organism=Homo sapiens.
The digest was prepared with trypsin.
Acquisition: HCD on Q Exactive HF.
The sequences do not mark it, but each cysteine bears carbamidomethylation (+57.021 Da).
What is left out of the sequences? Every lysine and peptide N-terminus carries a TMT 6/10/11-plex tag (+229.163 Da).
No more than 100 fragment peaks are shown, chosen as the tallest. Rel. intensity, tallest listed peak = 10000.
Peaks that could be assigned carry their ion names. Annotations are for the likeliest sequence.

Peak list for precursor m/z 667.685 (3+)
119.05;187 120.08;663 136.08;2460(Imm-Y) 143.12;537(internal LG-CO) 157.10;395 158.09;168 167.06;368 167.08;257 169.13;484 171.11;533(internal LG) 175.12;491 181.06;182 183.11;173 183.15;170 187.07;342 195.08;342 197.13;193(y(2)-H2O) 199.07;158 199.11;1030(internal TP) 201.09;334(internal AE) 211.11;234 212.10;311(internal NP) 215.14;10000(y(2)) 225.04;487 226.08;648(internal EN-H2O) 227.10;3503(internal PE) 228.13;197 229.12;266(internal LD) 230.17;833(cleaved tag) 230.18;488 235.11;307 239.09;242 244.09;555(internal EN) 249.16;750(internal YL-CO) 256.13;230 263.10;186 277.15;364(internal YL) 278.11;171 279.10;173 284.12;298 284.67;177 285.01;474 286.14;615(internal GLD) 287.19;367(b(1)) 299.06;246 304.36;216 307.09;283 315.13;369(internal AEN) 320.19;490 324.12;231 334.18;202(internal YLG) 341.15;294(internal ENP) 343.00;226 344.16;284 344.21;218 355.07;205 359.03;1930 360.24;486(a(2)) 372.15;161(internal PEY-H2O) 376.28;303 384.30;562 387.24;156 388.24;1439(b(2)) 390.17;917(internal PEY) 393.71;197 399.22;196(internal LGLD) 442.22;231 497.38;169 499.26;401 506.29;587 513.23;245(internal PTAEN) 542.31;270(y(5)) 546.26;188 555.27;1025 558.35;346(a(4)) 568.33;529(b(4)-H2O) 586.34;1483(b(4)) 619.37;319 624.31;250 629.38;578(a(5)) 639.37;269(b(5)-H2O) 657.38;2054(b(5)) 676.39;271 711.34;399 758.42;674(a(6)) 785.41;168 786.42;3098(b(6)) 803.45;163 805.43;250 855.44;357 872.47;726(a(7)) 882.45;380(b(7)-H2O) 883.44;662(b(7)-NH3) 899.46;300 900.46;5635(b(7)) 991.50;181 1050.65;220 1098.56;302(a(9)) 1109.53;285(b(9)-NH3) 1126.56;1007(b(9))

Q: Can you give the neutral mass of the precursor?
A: Taking the proton mass 1.00728 off the m/z and then multiplying by 3 gives 2000.033 Da.

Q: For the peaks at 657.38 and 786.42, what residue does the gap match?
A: A residue mass of 129.04, that of glutamate (E), matches the observed gap of 129.04.

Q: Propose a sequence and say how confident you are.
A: GTPTAENPEYLGLDVPV [0.99]

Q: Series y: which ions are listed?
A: y2 and y5.

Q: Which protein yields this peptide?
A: Receptor tyrosine-protein kinase erbB-2 (ERBB2, P04626), residues 1239 to 1255.